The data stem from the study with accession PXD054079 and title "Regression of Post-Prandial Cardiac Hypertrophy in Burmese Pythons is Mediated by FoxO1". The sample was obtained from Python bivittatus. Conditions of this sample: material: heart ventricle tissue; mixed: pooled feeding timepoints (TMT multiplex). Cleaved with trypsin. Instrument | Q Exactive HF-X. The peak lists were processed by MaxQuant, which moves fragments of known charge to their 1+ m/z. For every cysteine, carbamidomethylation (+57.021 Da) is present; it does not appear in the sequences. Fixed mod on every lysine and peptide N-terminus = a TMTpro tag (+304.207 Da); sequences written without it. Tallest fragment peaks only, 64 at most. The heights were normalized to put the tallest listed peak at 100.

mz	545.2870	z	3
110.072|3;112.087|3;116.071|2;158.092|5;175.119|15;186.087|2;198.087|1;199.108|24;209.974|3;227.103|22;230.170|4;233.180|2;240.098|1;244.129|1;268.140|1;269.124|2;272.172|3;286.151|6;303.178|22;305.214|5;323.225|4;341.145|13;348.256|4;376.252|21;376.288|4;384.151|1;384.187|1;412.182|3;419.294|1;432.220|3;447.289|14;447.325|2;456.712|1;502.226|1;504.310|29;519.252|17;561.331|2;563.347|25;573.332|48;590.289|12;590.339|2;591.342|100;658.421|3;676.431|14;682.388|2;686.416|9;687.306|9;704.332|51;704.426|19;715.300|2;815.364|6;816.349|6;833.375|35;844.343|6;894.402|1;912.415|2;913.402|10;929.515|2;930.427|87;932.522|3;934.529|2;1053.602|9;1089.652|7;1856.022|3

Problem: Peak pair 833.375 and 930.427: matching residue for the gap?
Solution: Taking the difference yields 97.052, in agreement with proline (P), residue mass 97.053.

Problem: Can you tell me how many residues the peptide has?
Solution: Residues: 13.

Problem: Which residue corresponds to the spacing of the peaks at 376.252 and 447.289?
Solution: Here the gap is 71.037, a match for alanine (A) with its residue mass of 71.037.

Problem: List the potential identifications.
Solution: AAGSIPENASEQR
Assignment confidence: secure, 99%

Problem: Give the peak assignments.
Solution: 175.119 y1 +R | 303.178 y2 +Q | 432.220 y3 +E | 519.252 y4 +S | 590.289 y5 +A | 704.332 y6 +N | 833.375 y7 +E | 930.427 y8 +P | 376.252 b1 +A | 447.289 b2 +A | 504.310 b3 +G | 591.342 b4 +S | 704.426 b5 +I | 158.092 y1-NH3 | 286.151 y2-NH3 | 502.226 y4-NH3 | 687.306 y6-NH3 | 815.364 y7-H2O | 816.349 y7-NH3 | 912.415 y8-H2O | 913.402 y8-NH3 | 456.712 y8-H2O++ | 573.332 b4-H2O | 686.416 b5-H2O | 348.256 a1 | 419.294 a2 | 563.347 a4 | 676.431 a5 | 186.087 int(NA) | 199.108 int(PE-CO) | 227.103 int(PE) | 341.145 int(PEN) | 412.182 int(PENA) | 112.087 imm. R-NH3 | 305.214 tag ion

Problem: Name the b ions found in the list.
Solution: b1, b2, b3, b4 and b5.

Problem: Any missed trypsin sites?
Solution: Count: 0.